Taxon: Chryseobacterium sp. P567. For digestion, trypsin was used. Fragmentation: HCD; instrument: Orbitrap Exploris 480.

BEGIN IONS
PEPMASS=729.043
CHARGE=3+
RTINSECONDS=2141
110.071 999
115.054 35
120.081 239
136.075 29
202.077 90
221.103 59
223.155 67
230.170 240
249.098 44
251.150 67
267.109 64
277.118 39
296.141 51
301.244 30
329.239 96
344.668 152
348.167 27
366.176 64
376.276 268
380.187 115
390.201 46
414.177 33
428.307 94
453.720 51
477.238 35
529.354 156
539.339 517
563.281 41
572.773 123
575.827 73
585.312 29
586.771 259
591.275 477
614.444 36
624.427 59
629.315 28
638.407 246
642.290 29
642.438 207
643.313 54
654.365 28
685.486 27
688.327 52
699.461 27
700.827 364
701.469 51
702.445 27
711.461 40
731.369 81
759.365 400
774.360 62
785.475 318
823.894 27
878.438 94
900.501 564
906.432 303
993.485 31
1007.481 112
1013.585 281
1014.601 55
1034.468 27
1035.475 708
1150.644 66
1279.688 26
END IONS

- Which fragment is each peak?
  376.276 (y1 +K(+229.16)); 539.339 (y2 +Y); 638.407 (y3 +V); 785.475 (y4 +F); 900.501 (y5 +D); 1013.585 (y6 +L); 1150.644 (y7 +H); 575.827 (y7^2); 1279.688 (y8 +E); 390.201 (b1 +(+229.16)-C(+57.02)); 591.275 (b3 +SN); 688.327 (b4 +P); 759.365 (b5 +A); 906.432 (b6 +F); 1035.475 (b7 +E); 586.771 (b8^2 +H); 643.313 (b9^2 +L); 700.827 (b10^2 +D); 774.360 (b11^2 +F); 823.894 (b12^2 +V); 563.281 (a3); 731.369 (a5); 878.438 (a6); 1007.481 (a7); 223.155 (internal-HL-CO); 249.098 (internal-EH-H2O); 251.150 (internal-HL); 267.109 (internal-EH); 277.118 (internal-FE); 366.176 (internal-HLD); 414.177 (internal-FEH); 110.071 (imm(H)); 120.081 (imm(F)); 136.075 (imm(Y)); 230.170 (intact tag)

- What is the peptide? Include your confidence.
  (+229.16)-C(+57.02)SNPAFEHLDFVYK(+229.16)
Match probability: 99%

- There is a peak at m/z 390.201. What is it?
  The annotation at m/z 390.201 is b1, which stands for the first residue (C), charge 1+.

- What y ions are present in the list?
  y1, y2, y3, y4, y5, y6, y7 and y8.

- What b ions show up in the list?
  b1, b3, b4, b5, b6, b7, b8, b9, b10, b11 and b12.